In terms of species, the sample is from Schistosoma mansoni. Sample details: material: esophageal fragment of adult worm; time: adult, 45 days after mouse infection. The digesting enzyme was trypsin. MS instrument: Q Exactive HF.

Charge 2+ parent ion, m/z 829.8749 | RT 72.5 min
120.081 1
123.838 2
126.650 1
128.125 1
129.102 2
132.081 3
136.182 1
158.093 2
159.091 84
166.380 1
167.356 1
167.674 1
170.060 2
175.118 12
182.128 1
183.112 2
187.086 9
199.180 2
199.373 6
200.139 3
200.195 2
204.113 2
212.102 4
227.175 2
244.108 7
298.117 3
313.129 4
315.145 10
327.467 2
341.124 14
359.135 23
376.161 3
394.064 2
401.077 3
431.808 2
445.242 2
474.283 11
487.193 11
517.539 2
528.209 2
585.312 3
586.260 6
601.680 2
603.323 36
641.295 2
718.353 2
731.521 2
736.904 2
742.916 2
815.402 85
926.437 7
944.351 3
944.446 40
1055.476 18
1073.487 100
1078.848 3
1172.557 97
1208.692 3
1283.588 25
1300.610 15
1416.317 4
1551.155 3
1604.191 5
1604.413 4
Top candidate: DGWQVEEPDEWLR, probability 99%
Monoisotopic mass: 1657.7372 Da
Matched intensity: 86%
Neutral mass: 1657.735 Da
Fragment annotation:
y1 175.118
y3 474.283
y4 603.323
y5 718.353
y6 815.402
y7 944.446
y8 1073.487
y9 1172.557
y10 1300.610
b3 359.135
b4 487.193
b5 586.260
y1-NH3 158.093
y4-H2O 585.312
y7-H2O 926.437
y8-H2O 1055.476
y10-NH3 1283.588
b3-H2O 341.124
internal-GW 244.108
internal-WQ 315.145
internal-PDEW 528.209
internal-PDEWL 641.295
Imm-W 159.091